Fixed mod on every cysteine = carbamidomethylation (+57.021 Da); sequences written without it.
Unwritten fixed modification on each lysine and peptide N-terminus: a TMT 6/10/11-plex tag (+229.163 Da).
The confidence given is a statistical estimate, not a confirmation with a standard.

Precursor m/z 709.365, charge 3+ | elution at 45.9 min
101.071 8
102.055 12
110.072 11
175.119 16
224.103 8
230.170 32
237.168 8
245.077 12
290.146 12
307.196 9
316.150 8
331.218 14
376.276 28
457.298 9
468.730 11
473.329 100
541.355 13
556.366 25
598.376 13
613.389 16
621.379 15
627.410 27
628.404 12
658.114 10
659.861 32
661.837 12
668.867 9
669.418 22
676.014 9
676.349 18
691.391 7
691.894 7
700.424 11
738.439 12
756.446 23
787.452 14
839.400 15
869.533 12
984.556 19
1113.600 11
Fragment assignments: 101.07 [imm Q]; 102.06 [imm E]; 230.17 [intact tag]; 237.17 [y2^2+]; 245.08 [internal-DE]; 307.20 [y4-H3PO4^2+]; 316.15 [internal-SLD]; 331.22 [b1]; 376.28 [y1]; 473.33 [y2]; 541.36 [b3]; 556.37 [y3-H3PO4]; 598.38 [b4]; 613.39 [y4-H3PO4]; 669.42 [b5]; 700.42 [y5-H3PO4]; 738.44 [b6-H2O]; 756.45 [b6]; 787.45 [y6-H3PO4]; 869.53 [b7]; 984.56 [b8]; 1113.60 [b9]
Candidate: TPLGASLDEQSSGT(ph)PK, 0.98
Molecular formula: C82[13C]8H151N20[15N]2O34P; Bonds covered: 10 of 15; Protein's organism: Mus musculus

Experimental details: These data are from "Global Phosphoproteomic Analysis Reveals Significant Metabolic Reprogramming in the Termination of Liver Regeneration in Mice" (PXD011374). The origin of the sample is Mus musculus. Recorded for this sample: material: liver; extract: phosphopeptides (IMAC enrichment). The digest was prepared with trypsin. The instrument in this experiment was Q Exactive Plus; ions were fragmented by HCD.